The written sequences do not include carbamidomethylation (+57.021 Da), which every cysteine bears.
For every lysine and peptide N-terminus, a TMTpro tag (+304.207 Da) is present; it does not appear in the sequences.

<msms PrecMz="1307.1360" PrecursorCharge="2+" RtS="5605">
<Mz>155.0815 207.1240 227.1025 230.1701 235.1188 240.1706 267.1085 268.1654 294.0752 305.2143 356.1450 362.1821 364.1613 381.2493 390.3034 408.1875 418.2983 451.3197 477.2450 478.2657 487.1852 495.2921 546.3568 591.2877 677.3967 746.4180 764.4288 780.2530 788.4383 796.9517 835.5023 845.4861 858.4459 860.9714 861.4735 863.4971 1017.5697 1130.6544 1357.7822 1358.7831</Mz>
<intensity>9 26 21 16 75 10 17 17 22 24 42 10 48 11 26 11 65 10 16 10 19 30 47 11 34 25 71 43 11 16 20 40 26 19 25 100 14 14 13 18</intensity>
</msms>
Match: LQMSVPGILNPHEIPEEMCD - high, 99%
Formula: C106[13C]7H182N26[15N]2O36S3 | Theoretical neutral mass: 2612.2609 Da | Precursor mass error: -1.3 ppm | Explained intensity: 88% | Bond coverage: 11 of 19 | Observed mass: 2612.257 Da | Order taken from the database: P6-G7, L9-N10, P11-E13, P15-M18, C19-D20
Peak assignments:
863.4971 b5
235.1188 int PH
764.4288 b4
418.2983 b1
364.1613 int PHE
546.3568 b2
780.2530 y6
356.1450 int PEE
845.4861 b5-H2O
677.3967 b3
495.2921 int PGILN
390.3034 a1
207.1240 int PH-CO
746.4180 b4-H2O
861.4735 b13²⁺ M+1
305.2143 intact tag
294.0752 y2
227.1025 int PE
835.5023 a5
487.1852 int PEEM
860.9714 b13²⁺
1358.7831 b10 M+1
267.1085 int HE
268.1654 int PGI
477.2450 int PHEI
1130.6544 b8
1017.5697 b7
1357.7822 b10
381.2493 int PGIL
155.0815 int PG

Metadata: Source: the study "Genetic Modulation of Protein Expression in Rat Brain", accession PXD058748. Species sampled: Rattus norvegicus. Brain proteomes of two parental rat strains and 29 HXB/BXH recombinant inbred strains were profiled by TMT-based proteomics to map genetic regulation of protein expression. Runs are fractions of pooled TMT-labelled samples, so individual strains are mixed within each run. Digestion protease: trypsin. The peptide ions were fragmented by HCD; the mass spectrometer was Orbitrap Fusion.